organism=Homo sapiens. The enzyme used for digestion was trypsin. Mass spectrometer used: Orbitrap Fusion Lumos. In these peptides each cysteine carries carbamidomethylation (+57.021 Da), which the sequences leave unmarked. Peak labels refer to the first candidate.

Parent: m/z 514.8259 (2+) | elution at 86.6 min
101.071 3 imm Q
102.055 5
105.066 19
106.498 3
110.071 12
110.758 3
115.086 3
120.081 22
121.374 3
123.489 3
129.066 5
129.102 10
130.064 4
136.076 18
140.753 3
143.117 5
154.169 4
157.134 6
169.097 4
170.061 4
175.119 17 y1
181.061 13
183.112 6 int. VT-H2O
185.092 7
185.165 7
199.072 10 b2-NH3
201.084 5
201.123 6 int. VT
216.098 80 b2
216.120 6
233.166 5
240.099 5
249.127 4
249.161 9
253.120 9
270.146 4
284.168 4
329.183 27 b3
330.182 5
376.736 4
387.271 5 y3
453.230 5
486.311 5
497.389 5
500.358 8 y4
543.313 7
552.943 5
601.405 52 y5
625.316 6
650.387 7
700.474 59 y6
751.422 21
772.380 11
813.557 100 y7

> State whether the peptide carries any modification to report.
Modifications to report: none.

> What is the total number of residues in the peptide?
Residues: 9.

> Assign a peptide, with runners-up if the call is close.
SQLVTLLVR
Estimated confidence: secure, 99%
Other candidates: nothing close

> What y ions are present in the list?
y1, y3, y4, y5, y6 and y7.

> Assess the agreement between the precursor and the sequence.
m/z (calc) = 514.8268; error = -1.7 ppm.

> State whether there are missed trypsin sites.
Count: 0.